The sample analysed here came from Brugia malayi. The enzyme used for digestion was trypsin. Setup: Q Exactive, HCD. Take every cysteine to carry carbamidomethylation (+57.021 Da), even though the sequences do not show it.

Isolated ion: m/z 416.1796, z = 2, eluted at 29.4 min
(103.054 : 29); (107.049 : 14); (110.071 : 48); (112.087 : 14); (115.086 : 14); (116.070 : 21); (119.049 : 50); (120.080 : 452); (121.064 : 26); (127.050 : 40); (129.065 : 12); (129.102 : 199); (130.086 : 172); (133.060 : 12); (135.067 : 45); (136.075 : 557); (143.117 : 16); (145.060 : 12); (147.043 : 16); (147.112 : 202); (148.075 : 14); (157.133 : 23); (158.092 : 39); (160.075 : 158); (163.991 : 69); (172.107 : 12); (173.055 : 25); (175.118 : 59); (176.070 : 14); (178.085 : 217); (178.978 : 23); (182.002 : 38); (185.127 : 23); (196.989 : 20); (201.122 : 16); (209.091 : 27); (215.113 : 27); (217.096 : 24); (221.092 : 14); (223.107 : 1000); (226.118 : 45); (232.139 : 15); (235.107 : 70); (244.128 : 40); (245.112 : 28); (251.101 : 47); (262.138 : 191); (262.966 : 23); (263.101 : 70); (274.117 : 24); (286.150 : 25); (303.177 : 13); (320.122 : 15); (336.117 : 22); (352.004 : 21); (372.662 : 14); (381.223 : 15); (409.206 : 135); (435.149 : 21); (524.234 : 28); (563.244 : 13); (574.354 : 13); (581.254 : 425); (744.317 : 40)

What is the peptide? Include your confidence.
{"SYGDFDK": "firm"}

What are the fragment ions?
120.080: imm. F | 129.102: y1-H2O | 130.086: y1-NH3 | 136.075: imm. Y | 145.060: int. GD-CO | 147.112: y1 | 173.055: int. GD | 221.092: int. YG | 223.107: a2 | 235.107: int. DF-CO | 244.128: y2-H2O | 245.112: y2-NH3 | 251.101: b2 | 262.138: y2 | 263.101: int. DF | 320.122: int. GDF | 336.117: int. YGD | 372.662: y6 2+ | 409.206: y3 | 435.149: int. GDFD | 524.234: y4 | 563.244: y5-H2O | 581.254: y5 | 744.317: y6